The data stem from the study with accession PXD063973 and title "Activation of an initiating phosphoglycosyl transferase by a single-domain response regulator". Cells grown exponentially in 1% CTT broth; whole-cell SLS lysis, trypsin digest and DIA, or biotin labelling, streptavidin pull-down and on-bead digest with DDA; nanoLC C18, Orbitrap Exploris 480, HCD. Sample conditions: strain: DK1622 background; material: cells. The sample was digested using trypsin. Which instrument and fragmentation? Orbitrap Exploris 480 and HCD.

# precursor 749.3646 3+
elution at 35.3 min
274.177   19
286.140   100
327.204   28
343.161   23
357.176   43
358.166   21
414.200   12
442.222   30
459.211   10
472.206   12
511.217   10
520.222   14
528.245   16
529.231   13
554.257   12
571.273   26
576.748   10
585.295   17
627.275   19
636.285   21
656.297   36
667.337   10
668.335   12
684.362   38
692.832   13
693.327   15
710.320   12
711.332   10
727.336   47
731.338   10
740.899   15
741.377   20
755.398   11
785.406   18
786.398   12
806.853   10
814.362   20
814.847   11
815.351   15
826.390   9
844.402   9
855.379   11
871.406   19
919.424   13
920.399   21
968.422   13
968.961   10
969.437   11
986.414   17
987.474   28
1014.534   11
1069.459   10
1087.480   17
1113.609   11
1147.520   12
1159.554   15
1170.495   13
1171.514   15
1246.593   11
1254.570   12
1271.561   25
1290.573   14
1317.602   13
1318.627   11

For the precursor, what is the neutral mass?
2245.072 Da, the result of (m/z minus 1.00728) times 3.

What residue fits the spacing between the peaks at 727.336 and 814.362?
The gap is 87.026, which matches serine (S), residue mass 87.032.

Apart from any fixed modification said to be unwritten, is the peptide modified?
The answer is no.

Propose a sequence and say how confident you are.
DVAAGNQASGDTTTLEDLNVLAA (high)

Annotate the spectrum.
m/z 274.177: y3
m/z 286.140: b3
m/z 357.176: b4
m/z 414.200: b5
m/z 528.245: b6
m/z 656.297: b7
m/z 727.336: b8
m/z 814.362: b9
m/z 871.406: b10
m/z 986.414: b11
m/z 1087.480: b12
m/z 511.217: b6-NH3
m/z 710.320: b8-NH3
m/z 968.422: b11-H2O
m/z 1069.459: b12-H2O
m/z 1170.495: b13-H2O
m/z 1271.561: b14-H2O
m/z 327.204: internal LNV
m/z 343.161: internal DLN
m/z 459.211: internal TLED
m/z 472.206: internal EDLN

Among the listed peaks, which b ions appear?
b3, b4, b5, b6, b7, b8, b9, b10, b11 and b12.

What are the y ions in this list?
y3.

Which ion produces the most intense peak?
The peak at m/z 286.140 is assigned to b3, which represents the first 3 residues (DVA), charge 1+.

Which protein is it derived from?
Acetyl-coenzyme A synthetase (acsA, Q1D984), residues 630 to 652.